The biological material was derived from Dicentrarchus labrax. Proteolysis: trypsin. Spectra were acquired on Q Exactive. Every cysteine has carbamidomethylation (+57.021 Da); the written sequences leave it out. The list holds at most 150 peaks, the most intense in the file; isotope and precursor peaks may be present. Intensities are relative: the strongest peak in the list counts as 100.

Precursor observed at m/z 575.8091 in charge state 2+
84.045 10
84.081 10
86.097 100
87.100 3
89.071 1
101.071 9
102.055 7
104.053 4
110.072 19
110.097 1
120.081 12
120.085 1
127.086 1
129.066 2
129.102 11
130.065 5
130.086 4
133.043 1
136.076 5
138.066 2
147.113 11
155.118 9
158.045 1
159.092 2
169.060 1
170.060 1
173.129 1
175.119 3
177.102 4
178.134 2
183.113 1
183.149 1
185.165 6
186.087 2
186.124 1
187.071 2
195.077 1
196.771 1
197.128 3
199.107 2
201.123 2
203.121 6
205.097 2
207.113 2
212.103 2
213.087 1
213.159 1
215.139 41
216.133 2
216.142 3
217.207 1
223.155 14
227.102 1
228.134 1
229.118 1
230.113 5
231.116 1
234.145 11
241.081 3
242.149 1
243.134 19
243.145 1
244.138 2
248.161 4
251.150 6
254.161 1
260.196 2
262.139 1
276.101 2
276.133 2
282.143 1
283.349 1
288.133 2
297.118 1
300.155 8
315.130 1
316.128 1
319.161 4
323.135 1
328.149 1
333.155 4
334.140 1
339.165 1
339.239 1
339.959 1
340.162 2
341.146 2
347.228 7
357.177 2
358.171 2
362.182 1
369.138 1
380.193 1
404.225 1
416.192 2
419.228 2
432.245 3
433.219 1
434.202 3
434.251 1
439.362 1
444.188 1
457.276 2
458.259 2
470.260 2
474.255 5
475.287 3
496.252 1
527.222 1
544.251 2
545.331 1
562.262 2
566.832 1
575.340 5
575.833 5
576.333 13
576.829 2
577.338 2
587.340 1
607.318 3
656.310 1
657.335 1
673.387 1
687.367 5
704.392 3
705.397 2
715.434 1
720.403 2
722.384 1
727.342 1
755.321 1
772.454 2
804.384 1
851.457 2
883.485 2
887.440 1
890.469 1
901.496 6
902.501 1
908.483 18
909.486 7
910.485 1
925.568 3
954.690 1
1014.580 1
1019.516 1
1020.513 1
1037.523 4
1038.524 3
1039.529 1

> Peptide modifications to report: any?
Modifications to report: none.

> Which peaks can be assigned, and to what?
84.045 (immonium E-H2O); 84.081 (immonium K-NH3); 86.097 (immonium L/I); 87.100 (immonium L/I iso1); 101.071 (immonium Q); 102.055 (immonium E); 120.081 (immonium F); 129.102 (y(1)-H2O); 130.086 (y(1)-NH3); 147.113 (y(1)); 169.060 (internal EG-H2O); 173.129 (internal IS-CO); 177.102 (internal GF-CO); 183.113 (internal IS-H2O); 187.071 (internal EG); 201.123 (internal IS); 205.097 (internal GF); 212.103 (internal QT-H2O); 215.139 (a(2)); 216.133 (y(2)-H2O); 216.142 (a(2) iso1); 230.113 (internal QT); 231.116 (internal QT iso1); 234.145 (y(2)); 242.149 (internal QI); 243.134 (b(2)); 244.138 (b(2) iso1); 276.133 (internal FQ); 282.143 (b(3)-H2O); 300.155 (b(3)); 316.128 (internal EGF-H2O); 333.155 (internal GFQ); 334.140 (internal EGF); 340.162 (internal QTQ-H2O); 347.228 (y(3)); 358.171 (internal QTQ); 434.202 (internal GFQT); 457.276 (y(4)-H2O); 458.259 (y(4)-NH3); 475.287 (y(4)); 687.367 (y(6)-NH3); 704.392 (y(6)); 705.397 (y(6) iso1); 804.384 (b(7)); 851.457 (y(7)); 890.469 (y(8)-H2O); 908.483 (y(8)); 909.486 (y(8) iso1); 910.485 (y(8) iso2); 1019.516 (y(9)-H2O); 1020.513 (y(9)-H2O iso1); 1037.523 (y(9)); 1038.524 (y(9) iso1); 1039.529 (y(9) iso2)

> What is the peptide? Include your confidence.
IEGFQTQISK
Chance of being right: 99%

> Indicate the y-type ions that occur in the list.
y1, y2, y3, y4, y6, y7, y8 and y9.

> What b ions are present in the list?
b2, b3 and b7.